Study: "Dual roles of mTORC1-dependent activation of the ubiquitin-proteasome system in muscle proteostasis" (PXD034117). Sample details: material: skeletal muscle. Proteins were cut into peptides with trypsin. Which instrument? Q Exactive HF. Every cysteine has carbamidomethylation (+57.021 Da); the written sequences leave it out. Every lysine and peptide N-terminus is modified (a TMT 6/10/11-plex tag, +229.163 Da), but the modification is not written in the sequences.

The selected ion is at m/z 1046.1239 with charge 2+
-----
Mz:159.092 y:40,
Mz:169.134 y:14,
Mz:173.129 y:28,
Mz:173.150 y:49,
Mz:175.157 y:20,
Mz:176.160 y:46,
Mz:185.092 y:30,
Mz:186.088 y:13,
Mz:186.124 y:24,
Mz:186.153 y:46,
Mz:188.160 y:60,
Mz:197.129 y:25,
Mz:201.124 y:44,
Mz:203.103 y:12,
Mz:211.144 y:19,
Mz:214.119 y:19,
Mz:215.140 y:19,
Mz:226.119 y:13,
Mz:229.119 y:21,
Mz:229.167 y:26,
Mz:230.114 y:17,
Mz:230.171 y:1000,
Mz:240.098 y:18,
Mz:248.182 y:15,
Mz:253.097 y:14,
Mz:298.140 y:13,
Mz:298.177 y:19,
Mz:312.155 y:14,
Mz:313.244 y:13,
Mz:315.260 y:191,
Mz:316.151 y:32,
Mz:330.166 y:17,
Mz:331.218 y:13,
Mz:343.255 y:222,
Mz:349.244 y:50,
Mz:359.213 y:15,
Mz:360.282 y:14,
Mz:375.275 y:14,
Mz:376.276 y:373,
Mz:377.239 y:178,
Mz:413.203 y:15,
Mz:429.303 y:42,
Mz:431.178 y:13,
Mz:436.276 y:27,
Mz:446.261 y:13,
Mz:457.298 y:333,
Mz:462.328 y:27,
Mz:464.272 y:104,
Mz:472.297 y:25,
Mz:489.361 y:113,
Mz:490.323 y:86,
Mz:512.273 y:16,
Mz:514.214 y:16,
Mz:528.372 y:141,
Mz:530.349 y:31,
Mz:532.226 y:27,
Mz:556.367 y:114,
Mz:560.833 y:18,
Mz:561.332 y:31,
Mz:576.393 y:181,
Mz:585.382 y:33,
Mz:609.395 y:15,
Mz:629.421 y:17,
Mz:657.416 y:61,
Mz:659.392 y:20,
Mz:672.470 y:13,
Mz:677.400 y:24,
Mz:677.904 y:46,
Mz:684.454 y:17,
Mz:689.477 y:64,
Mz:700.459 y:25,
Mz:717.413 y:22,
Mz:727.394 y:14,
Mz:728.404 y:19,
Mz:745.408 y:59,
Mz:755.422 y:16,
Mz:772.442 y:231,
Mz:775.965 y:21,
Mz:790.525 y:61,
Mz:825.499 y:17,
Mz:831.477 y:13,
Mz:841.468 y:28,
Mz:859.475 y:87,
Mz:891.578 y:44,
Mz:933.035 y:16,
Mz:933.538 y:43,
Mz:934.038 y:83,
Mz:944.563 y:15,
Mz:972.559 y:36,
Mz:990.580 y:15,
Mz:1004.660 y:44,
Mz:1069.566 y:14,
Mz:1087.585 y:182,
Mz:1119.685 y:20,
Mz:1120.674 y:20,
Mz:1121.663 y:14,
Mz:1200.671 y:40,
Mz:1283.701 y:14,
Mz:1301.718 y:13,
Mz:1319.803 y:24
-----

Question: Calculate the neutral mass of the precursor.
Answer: First m/z − 1.00728, then × 2: 2090.233 Da.

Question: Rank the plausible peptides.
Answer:
* INVTDSLDLTTLSIK | confident, 99%

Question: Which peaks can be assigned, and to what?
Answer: 173.129 -> int VT-28; 185.092 -> int TT-18; 186.124 -> int NV-28; 197.129 -> int LT-18; 201.124 -> int VT; 203.103 -> int TT; 214.119 -> int NV; 215.140 -> int LT; 229.119 -> int LD; 230.171 -> intact tag; 298.140 -> int VTD-18; 312.155 -> int DLT-18; 315.260 -> a1; 316.151 -> int VTD; 330.166 -> int DLT; 343.255 -> b1; 376.276 -> y1; 429.303 -> a2; 431.178 -> int DSLD; 457.298 -> b2; 489.361 -> y2; 528.372 -> a3; 556.367 -> b3; 576.393 -> y3; 629.421 -> a4; 657.416 -> b4; 689.477 -> y4; 755.422 -> b5-17; 772.442 -> b5; 790.525 -> y5; 831.477 -> a6; 841.468 -> b6-18; 859.475 -> b6; 891.578 -> y6; 944.563 -> a7; 972.559 -> b7; 1004.660 -> y7; 1069.566 -> b8-18; 1087.585 -> b8; 1119.685 -> y8; 1200.671 -> b9; 1283.701 -> b10-18; 1301.718 -> b10; 1319.803 -> y10

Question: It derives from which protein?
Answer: Titin (Ttn, A2ASS6), residues 25065 to 25079 (shared; other genes: 1).

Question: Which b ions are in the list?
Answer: b1, b2, b3, b4, b5, b6, b7, b8, b9 and b10.

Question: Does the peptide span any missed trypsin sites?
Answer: There are none.